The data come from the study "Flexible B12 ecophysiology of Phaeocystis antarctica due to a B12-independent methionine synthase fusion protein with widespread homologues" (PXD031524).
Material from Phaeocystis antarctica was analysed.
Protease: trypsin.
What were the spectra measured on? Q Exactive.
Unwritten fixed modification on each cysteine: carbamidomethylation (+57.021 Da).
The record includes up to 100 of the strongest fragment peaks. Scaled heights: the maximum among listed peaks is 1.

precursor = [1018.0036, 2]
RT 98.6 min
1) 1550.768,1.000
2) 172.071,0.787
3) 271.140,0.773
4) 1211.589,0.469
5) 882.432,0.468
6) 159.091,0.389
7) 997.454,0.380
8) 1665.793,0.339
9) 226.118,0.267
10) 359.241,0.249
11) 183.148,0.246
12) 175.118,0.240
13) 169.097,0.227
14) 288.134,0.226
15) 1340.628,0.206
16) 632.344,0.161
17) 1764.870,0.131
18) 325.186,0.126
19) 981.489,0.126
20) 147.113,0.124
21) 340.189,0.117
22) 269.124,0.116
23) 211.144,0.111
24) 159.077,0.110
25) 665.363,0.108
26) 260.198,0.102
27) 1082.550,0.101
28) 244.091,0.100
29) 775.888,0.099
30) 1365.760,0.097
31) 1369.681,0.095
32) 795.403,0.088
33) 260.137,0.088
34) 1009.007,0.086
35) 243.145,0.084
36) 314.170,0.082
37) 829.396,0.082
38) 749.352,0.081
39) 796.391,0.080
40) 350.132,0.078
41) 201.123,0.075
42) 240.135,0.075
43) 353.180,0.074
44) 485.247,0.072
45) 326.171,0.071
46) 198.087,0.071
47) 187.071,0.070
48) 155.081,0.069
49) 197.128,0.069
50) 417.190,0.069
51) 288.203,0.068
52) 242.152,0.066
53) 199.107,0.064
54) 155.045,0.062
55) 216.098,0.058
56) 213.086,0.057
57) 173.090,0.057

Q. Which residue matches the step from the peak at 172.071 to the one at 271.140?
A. Measured gap 99.069 versus residue mass 99.068: a match to valine (V).

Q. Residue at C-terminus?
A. R = arginine.

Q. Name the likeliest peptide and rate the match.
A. GNVVDPLETLDSYGTDALR (firm, 99%)

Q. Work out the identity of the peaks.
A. y(1) at 175.12, y(2) at 288.20, y(3) at 359.24, y(7) at 795.40, y(8) at 882.43, y(9) at 997.45, y(11) at 1211.59, y(12) at 1340.63, y(14) at 1550.77, y(14)^2 at 775.89, y(15) at 1665.79, y(16) at 1764.87, b(2) at 172.07, b(3) at 271.14, b(2)-17 at 155.05, b(4)-17 at 353.18, a(3) at 243.15, prec-18^2 at 1009.01, int. GT at 159.08, int. PL-28 at 183.15, int. DA at 187.07, int. PL at 211.14, int. DP at 213.09, int. VVD at 314.17, int. DPL at 326.17

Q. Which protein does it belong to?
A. valine--tRNA ligase (PANT1444_LOCUS8774, A0A7S0HG63), residues 660 to 678.

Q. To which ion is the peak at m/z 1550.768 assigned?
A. At m/z 1550.768 the ion is y(14), which denotes the last 14 residues (PLETLDSYGTDALR), charge 1+.

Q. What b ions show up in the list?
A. b2 and b3.

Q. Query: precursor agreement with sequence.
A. The calculated value is m/z 1018.0026, and the resulting error is +1.0 ppm.